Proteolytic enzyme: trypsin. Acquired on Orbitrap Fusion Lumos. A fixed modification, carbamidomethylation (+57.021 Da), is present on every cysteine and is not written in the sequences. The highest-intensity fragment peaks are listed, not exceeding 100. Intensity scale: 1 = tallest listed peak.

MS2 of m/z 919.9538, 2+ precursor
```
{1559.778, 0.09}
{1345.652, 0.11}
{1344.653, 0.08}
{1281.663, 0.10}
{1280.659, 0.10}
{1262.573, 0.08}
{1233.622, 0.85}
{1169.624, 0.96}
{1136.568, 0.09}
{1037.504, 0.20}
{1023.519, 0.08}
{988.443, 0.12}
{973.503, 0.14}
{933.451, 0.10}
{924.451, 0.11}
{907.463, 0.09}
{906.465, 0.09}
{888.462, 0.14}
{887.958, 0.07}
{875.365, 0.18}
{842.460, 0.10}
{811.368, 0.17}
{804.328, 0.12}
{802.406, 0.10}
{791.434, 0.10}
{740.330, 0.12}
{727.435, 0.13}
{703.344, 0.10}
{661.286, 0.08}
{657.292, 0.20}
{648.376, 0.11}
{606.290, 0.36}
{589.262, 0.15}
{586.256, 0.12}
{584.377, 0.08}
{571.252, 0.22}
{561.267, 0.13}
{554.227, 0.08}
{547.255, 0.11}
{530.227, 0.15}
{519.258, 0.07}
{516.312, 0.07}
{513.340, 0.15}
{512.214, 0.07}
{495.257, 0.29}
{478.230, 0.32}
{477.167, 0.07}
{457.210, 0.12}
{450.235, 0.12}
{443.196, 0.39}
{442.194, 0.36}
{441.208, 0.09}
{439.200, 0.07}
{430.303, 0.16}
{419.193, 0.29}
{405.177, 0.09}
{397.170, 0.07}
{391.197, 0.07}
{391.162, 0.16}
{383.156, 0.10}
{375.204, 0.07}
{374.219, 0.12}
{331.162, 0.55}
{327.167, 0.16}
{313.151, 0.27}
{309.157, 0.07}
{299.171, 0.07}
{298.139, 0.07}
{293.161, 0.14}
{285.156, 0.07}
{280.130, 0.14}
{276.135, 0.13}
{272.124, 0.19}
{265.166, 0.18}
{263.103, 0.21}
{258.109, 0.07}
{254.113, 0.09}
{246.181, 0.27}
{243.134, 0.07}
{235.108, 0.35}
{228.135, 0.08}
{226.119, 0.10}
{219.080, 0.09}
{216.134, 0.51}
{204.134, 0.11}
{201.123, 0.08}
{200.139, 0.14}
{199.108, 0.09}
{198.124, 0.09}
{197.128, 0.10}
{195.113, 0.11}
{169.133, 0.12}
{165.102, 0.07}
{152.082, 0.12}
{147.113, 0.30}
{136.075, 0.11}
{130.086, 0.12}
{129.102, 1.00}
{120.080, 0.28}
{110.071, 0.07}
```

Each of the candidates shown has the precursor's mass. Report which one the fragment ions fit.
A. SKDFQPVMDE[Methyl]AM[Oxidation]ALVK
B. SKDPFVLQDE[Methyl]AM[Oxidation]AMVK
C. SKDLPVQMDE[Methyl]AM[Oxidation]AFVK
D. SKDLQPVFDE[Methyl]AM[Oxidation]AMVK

A (SKDFQPVMDE[Methyl]AM[Oxidation]ALVK). b and y ions matched: 18 for A, 4 for B, 5 for C and 4 for D.

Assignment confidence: highly likely
Matched peaks:
- 147.113: y_1
- 246.181: y_2
- 430.303: y_4
- 648.376: y_6
- 791.434: y_7
- 906.465: y_8
- 1037.504: y_9
- 519.258: y_9++
- 1136.568: y_10
- 1233.622: y_11
- 216.134: b_2
- 331.162: b_3
- 478.230: b_4
- 606.290: b_5
- 703.344: b_6
- 802.406: b_7
- 933.451: b_8
- 1262.573: b_11
- 129.102: y_1-H2O
- 130.086: y_1-NH3
- 513.340: y_5-CH4SO
- 584.377: y_6-CH4SO
- 727.435: y_7-CH4SO
- 842.460: y_8-CH4SO
- 973.503: y_9-CH4SO
- 1169.624: y_11-CH4SO
- 1344.653: y_12-NH3
- 1559.778: y_14-CH4SO
- 198.124: b_2-H2O
- 199.108: b_2-NH3
- 313.151: b_3-H2O
- 589.262: b_5-NH3
- 450.235: a_4
- 887.958: p-CH4SO++
- 391.162: internal DFQ
- 391.197: internal KDF
- 443.196: internal PVMD
- 477.167: internal DE[Methyl]AM[Oxidation]
- 586.256: internal PVMDE[Methyl]
- 657.292: internal PVMDE[Methyl]A
- 120.080: imm F
- 888.462: p-CH4SO++ isotope
- 907.463: y_8 isotope
- 1345.652: y_12-NH3 isotope